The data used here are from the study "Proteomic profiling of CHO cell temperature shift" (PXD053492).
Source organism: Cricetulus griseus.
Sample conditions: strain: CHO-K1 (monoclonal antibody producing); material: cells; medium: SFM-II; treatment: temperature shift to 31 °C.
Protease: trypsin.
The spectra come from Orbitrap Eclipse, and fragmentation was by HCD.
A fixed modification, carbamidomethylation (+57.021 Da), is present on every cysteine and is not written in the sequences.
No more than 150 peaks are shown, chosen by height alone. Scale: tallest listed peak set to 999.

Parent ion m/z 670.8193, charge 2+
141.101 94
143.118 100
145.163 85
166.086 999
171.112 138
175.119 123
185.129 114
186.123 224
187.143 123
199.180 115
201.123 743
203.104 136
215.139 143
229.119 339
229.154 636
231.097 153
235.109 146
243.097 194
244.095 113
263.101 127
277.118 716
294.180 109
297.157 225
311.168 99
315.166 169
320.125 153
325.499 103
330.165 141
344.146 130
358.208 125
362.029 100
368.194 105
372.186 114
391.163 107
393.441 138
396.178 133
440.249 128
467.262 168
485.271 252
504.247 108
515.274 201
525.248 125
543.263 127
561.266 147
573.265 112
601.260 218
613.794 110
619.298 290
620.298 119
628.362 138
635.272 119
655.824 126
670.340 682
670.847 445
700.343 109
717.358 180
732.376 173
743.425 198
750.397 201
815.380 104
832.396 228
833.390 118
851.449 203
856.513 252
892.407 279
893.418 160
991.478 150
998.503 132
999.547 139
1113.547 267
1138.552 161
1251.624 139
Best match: FDGALNVDLTEF
Reliability: almost certain
Monoisotopic mass: 1339.6296 Da
Mass error: -4.1 ppm
Observed mass: 1339.624 Da
Residues the ladder does not order: F1-D2, N6-V7, D8-L9, T10-E11
Peak assignments:
  166.086 y1
  396.178 y3
  263.101 b2
  320.125 b3
  391.163 b4
  504.247 b5
  717.358 b7
  277.118 y2-H2O
  601.260 b6-NH3
  235.109 a2
  244.095 int(DGA)
  330.165 int(DLT)